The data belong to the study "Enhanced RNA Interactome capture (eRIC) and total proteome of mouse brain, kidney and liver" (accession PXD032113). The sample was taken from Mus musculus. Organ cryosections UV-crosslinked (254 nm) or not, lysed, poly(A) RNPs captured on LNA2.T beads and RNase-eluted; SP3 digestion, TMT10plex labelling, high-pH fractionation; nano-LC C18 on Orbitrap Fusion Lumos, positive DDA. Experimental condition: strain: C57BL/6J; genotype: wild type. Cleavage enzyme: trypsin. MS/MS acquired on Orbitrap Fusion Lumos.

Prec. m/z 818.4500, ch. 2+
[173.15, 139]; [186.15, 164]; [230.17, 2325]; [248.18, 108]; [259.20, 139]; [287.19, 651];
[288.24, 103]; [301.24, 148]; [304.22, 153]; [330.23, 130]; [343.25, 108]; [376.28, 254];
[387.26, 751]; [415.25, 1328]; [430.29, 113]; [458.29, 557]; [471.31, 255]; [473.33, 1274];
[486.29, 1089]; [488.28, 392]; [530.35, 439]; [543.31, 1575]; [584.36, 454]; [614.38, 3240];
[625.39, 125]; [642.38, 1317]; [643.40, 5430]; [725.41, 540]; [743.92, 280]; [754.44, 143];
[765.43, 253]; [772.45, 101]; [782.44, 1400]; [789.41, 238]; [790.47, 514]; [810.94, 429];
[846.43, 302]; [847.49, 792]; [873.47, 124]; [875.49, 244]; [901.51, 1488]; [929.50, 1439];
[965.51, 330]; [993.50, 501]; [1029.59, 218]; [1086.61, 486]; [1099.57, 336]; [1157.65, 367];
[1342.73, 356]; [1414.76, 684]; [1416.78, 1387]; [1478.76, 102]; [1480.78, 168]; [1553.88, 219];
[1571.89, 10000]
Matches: {"[+229.1629]-GQAGVM[+15.9949]GFP[+15.9949]GPK[+229.1629]": 0.90}
Elemental formula: C67[13C]8H120N16[15N]2O20S
Calculated mass: 1634.8856 Da
Intensity explained: 61%
Bonds covered: 11 of 11
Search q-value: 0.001
Protein match: Collagen alpha-1(I) chain (Col1a1, P11087)
Organism: Mus musculus
Order not fixed by the main ion series: none
Annotated peaks: y4 (643.40), a5 (614.38), cleaved tag (230.17), b4 (543.31), b8-CH4SO (929.50), b7-CH4SO (782.44), b2 (415.25), b5 (642.38), y2 (473.33), b3 (486.29), y6 (847.49), a2 (387.26), b1 (287.19), a3 (458.29), b6-CH4SO (725.41), y5 (790.47), b8 (993.50), y9-CH4SO (1086.61), y3 (530.35), y10-CH4SO (1157.65), b10-CH4SO (1099.57), a8 (965.51), b7 (846.43), y1 (376.28), b6 (789.41), y8-CH4SO (1029.59), a1 (259.20), y4-H2O (625.39)